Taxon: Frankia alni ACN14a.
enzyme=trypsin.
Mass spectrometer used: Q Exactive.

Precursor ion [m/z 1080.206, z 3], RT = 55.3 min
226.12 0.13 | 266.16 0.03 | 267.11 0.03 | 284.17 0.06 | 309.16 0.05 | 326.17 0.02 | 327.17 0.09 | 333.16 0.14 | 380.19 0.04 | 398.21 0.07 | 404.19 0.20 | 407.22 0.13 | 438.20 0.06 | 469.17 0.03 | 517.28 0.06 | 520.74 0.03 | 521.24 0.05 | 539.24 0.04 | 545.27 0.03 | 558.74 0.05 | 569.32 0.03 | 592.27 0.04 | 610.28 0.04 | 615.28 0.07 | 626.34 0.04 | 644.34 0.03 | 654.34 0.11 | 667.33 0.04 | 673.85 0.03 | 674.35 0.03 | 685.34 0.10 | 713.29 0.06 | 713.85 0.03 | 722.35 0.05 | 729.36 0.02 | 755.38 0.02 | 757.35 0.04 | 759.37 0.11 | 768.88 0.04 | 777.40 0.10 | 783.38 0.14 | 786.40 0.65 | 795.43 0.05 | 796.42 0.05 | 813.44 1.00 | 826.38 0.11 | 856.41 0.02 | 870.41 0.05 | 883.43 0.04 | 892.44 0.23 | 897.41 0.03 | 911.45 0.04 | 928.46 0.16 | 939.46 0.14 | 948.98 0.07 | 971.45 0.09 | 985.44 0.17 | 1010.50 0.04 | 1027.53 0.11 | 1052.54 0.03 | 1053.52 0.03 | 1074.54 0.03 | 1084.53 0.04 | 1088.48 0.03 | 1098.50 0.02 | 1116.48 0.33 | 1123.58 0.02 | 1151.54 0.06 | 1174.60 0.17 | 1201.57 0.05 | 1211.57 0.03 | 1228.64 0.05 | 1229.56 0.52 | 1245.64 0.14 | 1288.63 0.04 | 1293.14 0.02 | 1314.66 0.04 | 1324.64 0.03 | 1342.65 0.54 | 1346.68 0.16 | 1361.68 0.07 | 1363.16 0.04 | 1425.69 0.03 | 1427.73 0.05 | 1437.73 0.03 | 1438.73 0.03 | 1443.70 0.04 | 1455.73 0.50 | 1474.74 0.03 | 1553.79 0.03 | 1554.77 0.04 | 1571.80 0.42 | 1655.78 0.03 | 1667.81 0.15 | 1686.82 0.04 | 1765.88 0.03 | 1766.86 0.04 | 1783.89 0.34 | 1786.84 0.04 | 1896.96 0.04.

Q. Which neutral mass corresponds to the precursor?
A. Neutral mass: 3237.596 Da; formula: (m/z − 1.00728) × 3.

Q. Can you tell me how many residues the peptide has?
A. Peptide length = 28 residues.

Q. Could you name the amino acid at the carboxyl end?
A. It is lysine (K).

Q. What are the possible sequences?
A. GFQAIHESDMLLLPDPQTAFVDPFREHK, almost certain, 99%

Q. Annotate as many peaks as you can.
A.
  226.12 internal PQ
  266.16 y2-H2O
  267.11 internal HE
  284.17 y2
  309.16 internal PQT-H2O
  326.17 internal LPD
  327.17 internal PQT
  333.16 b3
  380.19 internal IHE
  404.19 b4
  407.22 y6++
  438.20 internal PDPQ
  469.17 internal HESD
  517.28 b5
  539.24 internal PDPQT
  545.27 internal PQTAF
  558.74 b10++
  569.32 y4
  610.28 internal PDPQTA
  615.28 b11++
  626.34 a6
  644.34 internal PQTAFV
  654.34 b6
  667.33 internal PFREH
  673.85 y11++
  674.35 y11++ iso1
  729.36 y12-NH3++
  755.38 a7
  777.40 y13-H2O++
  783.38 b7
  786.40 y13++
  795.43 y6-H2O
  796.42 y6-NH3
  813.44 y6
  870.41 b8
  883.43 y15-H2O++
  892.44 y15++
  928.46 y7
  948.98 y16++
  985.44 b9
  1027.53 y8
  1074.54 prec-NH3+++
  1116.48 b10
  1174.60 y9
  1201.57 a11
  1229.56 b11
  1245.64 y10
  1293.14 y22++
  1314.66 a12
  1324.64 b12-H2O
  1342.65 b12
  1346.68 y11
  1361.68 y23++
  1427.73 a13
  1437.73 b13-H2O
  1438.73 b13-H2O iso1
  1455.73 b13
  1474.74 y12
  1553.79 y13-H2O
  1554.77 y13-NH3
  1571.80 y13
  1667.81 b15
  1686.82 y14
  1765.88 y15-H2O
  1766.86 y15-NH3
  1783.89 y15
  1896.96 y16

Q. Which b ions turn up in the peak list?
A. b3, b4, b5, b6, b7, b8, b9, b10, b11, b12, b13 and b15.

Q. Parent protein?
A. Glutamine synthetase (glnA, Q0RFE4), residues 59 to 86.

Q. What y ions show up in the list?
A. y2, y4, y6, y7, y8, y9, y10, y11, y12, y13, y14, y15, y16, y22 and y23.